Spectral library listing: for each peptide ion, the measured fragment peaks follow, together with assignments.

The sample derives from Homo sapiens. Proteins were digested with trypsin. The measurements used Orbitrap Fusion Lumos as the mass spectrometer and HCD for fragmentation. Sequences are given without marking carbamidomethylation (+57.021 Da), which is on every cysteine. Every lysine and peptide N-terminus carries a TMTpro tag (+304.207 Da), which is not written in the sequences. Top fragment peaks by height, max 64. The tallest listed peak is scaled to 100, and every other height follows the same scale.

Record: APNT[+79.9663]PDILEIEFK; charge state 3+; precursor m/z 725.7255
120.08:12 = immonium F
178.40:13
183.15:12
197.13:6
200.14:15
211.14:10
213.09:37 = internal PD
215.14:20 = internal LE-CO
230.17:7
243.13:35 = internal LE
280.16:6
296.12:10
298.18:13
305.21:9 = intact tag
326.17:9 = internal PDI
335.70:12
348.26:6 = a1
356.22:7 = internal ILE
376.25:88 = b1
381.21:6
388.29:5
393.12:5 = internal PNT[+79.9663]
425.21:5
433.22:9
441.74:70
451.32:82 = y1
475.27:6
484.28:39
490.72:23
498.28:19
507.22:6
533.27:15
547.27:12
554.82:9
568.30:6 = internal PDILE
587.35:40 = b3
598.39:100 = y2
605.20:24 = internal PNT[+79.9663]PD
609.33:6
619.34:9
620.30:6
650.79:6
651.29:7
670.38:94 = b4-H3PO4
690.28:6
709.42:16 = y3-H2O
727.43:79 = y3
740.84:8
741.34:12
768.36:12 = b4
792.36:5
806.86:6
839.39:11
840.51:38 = y4
882.46:12 = b6-H3PO4
951.54:9 = y5-H2O
952.47:5
969.56:28 = y5
980.44:60 = b6
995.55:10 = b7-H3PO4
1081.51:6
1082.64:17 = y6
1093.52:23 = b7
1335.65:5 = b9
Confidence in the match: confident, 99%

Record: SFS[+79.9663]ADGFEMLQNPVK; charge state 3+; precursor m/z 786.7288
120.08:34 = immonium F
169.13:8 = internal PV-CO
177.10:5
178.40:7
178.40:3
197.13:3 = internal PV
217.14:6
225.10:3
226.08:6
230.17:4
242.15:6 = internal LQ
243.11:7 = internal QN
261.09:3 = internal EM
277.12:10 = internal FE
305.21:6 = intact tag
324.22:18 = y3^2+
326.19:4
334.14:4 = internal GFE
340.19:3
356.19:3 = internal LQN
364.22:13
388.29:6
392.25:6 = b1
397.70:7
426.21:26
436.27:3
451.32:57 = y1
476.75:23
485.75:11
490.74:3
499.75:9
534.74:4
539.31:6 = b2
548.74:7
550.39:19 = y2
555.26:6
564.27:13
608.34:9 = b3-H3PO4
613.26:3
629.43:4 = y3-H2O
635.40:5
646.44:3
647.44:100 = y3
679.37:8 = b4-H3PO4
722.44:4
744.46:4 = y4-NH3
761.48:28 = y4
772.45:5
794.40:16 = b5-H3PO4
851.42:29 = b6-H3PO4
872.52:11 = y5-NH3
889.54:9 = y5
892.38:14 = b5
900.51:7
949.40:35 = b6
970.49:4
998.49:11 = b7-H3PO4
1096.47:10 = b7
1099.53:3
1127.53:26 = b8-H3PO4
1225.51:26 = b8
1258.57:15 = b9-H3PO4
1356.55:9 = b9
1371.66:6 = b10-H3PO4
Confidence in the match: confident, 99%

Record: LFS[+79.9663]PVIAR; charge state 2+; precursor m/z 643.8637
175.12:7 = y1
178.40:2
229.13:2 = y2-NH3
230.17:2
246.16:5 = y2
269.67:2 = y5-NH3^2+
305.21:2 = intact tag
342.21:2 = y3-NH3
352.23:2
359.24:4 = y3
366.22:3
390.30:2 = a1
401.76:4
415.76:1
418.30:6 = b1
451.32:2
521.30:1
538.33:1 = y5-NH3
552.37:1
555.36:30 = y5
565.37:2 = b2
585.87:5
594.87:100 = p-H3PO4^2+
603.88:51
611.02:2
624.38:1 = y6-H3PO4
634.39:20 = b3-H3PO4
634.86:1 = p-H2O^2+
652.40:3
666.41:2
681.33:2
688.30:2
720.42:1
731.44:1 = b4-H3PO4
737.45:2
771.45:4 = y7-H3PO4
779.31:3
802.51:2
830.51:5 = b5-H3PO4
848.52:1
884.53:1
892.39:1
900.49:1 = a5
928.49:2 = b5
943.59:3 = b6-H3PO4
956.57:1
959.58:2
1010.58:2
1013.59:1
1014.62:2 = b7-H3PO4
1016.60:2
1026.61:4
1027.60:14
1031.61:9
1032.62:9
1033.62:15
1045.61:3
1049.62:2
1051.63:3
1062.46:1
1125.58:1
1126.58:2
1131.60:2
Confidence in the match: confident, 99%

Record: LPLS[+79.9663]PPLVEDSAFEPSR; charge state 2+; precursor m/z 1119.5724
138.05:4
160.41:3
167.08:2
175.12:5 = y1
178.40:17
204.09:4
211.14:2 = internal PL
227.10:5 = internal EP
230.17:7
233.18:3
241.08:3
264.13:3
305.21:18 = intact tag
342.18:5 = y3-NH3
359.20:14 = y3
377.22:2
390.30:26 = a1
404.28:3
417.29:6
418.30:99 = b1
434.26:2
451.32:9
476.29:3
488.24:3 = y4
515.35:4 = b2
600.44:3 = a3
628.43:7 = b3
635.31:2 = y5
651.33:3 = internal PPLVED
677.42:3
692.42:3
697.46:45 = b4-H3PO4
715.47:4
722.36:11 = y13^2+
756.87:7 = y14-H3PO4^2+
775.37:3 = y7-H2O
793.38:34 = y7
834.50:3
861.93:2 = y16-H3PO4^2+
908.41:9 = y8
1037.45:7 = y9
1061.58:3
1070.58:56 = p-H3PO4^2+
1079.59:20
1085.51:3
1086.92:4
1110.57:3 = p-H2O^2+
1136.52:7 = y10
1249.60:6 = y11
1296.73:2
1346.65:16 = y12
1347.78:2 = b10-H3PO4
1364.67:2
1425.70:8 = y13-H2O
1443.71:100 = y13
1512.73:10 = y14-H3PO4
1625.82:3 = y15-H3PO4
1692.85:4
1704.86:4
1722.86:65 = y16-H3PO4
1740.88:15
1820.85:5 = y16
1979.01:5
1985.04:7
Confidence in the match: confident, 99%